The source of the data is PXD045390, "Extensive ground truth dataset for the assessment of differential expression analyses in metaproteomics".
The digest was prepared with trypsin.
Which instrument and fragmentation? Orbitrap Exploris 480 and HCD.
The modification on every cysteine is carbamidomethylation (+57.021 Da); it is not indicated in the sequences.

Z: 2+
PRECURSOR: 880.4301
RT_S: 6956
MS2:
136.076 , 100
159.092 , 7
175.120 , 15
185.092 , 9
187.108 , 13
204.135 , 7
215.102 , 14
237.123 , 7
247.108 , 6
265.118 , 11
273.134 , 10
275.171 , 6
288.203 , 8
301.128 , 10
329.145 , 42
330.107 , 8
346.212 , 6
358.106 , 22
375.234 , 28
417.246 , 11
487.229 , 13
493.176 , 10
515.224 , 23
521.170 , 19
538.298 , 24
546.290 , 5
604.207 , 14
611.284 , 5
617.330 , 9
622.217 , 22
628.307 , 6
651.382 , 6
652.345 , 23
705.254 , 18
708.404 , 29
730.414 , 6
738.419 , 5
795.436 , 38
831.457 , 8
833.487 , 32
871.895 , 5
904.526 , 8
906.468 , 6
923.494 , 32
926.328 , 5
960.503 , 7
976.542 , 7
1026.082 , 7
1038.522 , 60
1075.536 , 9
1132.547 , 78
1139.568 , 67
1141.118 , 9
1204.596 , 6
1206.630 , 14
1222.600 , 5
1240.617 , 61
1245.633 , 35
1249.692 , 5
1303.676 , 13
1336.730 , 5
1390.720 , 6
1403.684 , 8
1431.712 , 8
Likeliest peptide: DVNWLGDETLAEAAAGK (very high)
Formula: C76H118N20O28 | Monoisotopic mass: 1758.8424 Da | Mass error: +1.8 ppm | Matched intensity: 28% | Bonds covered: 14 of 16 | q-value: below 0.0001 | Precursor neutral mass: 1758.846 Da | Stretches of unproven order: D1-V2, G16-K17
Peaks accounted for: 1132.547 -> y12; 329.145 -> b3; 1245.633 -> y13; 515.224 -> b4; 215.102 -> b2; 487.229 -> a4; 187.108 -> a2; 417.246 -> y5; 1075.536 -> y11; 617.330 -> y7; 1431.712 -> y14; 831.457 -> y9; 159.092 -> W immonium; 204.135 -> y2; 960.503 -> y10; 628.307 -> b5; 346.212 -> y4; 730.414 -> y8; 275.171 -> y3; 546.290 -> y6; 611.284 -> b5-NH3
Probably co-isolated: VTSGGAHGVLVTAVSPPAFSQALSMVR, 3+, precursor 880.47. Ions: 175.120 -> y1; 1206.630 -> y11; 1249.692 -> b14; 1303.676 -> y12; 1336.730 -> b15; 1390.720 -> y13